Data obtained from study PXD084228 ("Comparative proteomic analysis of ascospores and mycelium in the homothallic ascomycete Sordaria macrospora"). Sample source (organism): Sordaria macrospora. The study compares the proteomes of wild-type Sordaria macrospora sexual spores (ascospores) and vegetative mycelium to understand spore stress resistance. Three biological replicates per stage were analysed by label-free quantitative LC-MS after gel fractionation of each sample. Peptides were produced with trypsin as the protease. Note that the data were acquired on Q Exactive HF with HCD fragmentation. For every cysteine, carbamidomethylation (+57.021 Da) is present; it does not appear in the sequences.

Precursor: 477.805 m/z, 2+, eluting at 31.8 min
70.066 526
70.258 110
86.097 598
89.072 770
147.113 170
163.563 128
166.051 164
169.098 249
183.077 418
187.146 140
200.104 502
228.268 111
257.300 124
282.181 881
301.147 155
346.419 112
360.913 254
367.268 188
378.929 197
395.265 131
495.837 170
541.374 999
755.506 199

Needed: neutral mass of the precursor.
From (m/z − 1.00728) × 2 we get 953.595 Da.

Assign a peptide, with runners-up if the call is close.
AQTIPALIK - secure

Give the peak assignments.
mz,ion
541.37,y5
282.18,int(IPA)
86.10,Imm-L/I
70.07,Imm-P
200.10,b2
183.08,b2-NH3
169.10,int(PA)
755.51,y7
147.11,y1
395.27,int(IPAL)

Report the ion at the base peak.
That peak, m/z 541.374, is y5: the last 5 residues (PALIK), charge 1+.